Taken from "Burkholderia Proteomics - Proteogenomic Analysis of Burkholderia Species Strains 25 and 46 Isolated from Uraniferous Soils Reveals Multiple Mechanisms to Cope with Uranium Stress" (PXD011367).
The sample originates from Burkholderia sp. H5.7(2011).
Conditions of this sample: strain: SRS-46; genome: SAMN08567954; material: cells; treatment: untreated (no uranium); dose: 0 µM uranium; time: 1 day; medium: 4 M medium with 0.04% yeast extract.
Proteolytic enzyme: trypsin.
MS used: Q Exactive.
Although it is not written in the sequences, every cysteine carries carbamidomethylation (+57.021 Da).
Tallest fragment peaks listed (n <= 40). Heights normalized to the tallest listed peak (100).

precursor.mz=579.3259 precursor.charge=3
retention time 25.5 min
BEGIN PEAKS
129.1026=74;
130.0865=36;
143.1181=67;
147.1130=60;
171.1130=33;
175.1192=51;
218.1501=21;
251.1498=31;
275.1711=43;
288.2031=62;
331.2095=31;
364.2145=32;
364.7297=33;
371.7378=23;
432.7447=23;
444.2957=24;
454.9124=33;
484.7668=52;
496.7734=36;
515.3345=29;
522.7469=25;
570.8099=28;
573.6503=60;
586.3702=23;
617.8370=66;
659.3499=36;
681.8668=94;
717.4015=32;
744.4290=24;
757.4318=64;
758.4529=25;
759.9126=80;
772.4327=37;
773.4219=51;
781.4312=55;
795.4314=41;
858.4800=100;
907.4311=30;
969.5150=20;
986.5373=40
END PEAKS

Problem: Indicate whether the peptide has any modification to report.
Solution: No reportable modification.

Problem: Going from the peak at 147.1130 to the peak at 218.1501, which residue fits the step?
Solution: That is a gap of 71.0371, so it matches alanine (A) (residue mass 71.0371).

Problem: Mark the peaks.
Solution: y1-H2O (129.1026), y1-NH3 (130.0865), y1 (147.1130), y2 (218.1501), y3 (275.1711), b6 2+ (364.2145), b7 2+ (432.7447), b8 2+ (496.7734), p-NH3 3+ (573.6503), b10 2+ (617.8370), b11 2+ (681.8668), y7 (744.4290), b13 2+ (759.9126), y14-H2O 2+ (781.4312), b14 2+ (795.4314)

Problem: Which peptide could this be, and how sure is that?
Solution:
1. RRLTAEHQIEQVGAK, probability 99%

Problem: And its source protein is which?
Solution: Ketol-acid reductoisomerase (NADP(+)) (ilvC, A0A2S8ITY7, Burkholderia cepacia), residues 305 to 319 (other genes whose proteins hold it: 2).

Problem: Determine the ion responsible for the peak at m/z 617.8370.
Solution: m/z 617.8370 is assigned as b10 2+, that is, the first 10 residues (RRLTAEHQIE), charge 2+.

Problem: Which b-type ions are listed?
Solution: b6, b7, b8, b10, b11, b13 and b14.